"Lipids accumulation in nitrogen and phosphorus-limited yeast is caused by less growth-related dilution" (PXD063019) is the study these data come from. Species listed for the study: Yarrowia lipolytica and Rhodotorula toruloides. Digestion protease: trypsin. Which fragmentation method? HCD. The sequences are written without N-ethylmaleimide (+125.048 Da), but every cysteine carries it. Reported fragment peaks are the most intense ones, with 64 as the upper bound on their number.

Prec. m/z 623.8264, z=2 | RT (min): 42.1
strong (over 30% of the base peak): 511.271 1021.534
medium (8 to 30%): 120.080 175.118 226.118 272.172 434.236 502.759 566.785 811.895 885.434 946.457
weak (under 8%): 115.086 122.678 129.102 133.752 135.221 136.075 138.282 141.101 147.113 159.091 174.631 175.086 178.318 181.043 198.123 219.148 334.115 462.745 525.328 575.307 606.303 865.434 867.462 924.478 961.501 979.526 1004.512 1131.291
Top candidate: PQPGPGGMPRPR
Posterior probability: 0.99
Molecular formula: C53H87N19O14S
Monoisotopic mass: 1245.6401 Da
Bond coverage: 7 of 11
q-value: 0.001
Observed mass: 1245.638 Da
Cleavage: one end was not made by the enzyme
Order taken from the database: P5-M8, P9-R10
Peak assignments: 175.118: y1; 198.123: a2; 226.118: b2; 272.172: y2; 434.236: y8^2; 462.745: y9^2; 502.759: y10-17^2; 511.271: y10^2; 525.328: y4; 566.785: y11-17^2; 575.307: y11^2; 867.462: y8; 924.478: y9; 1004.512: y10-17; 1021.534: y10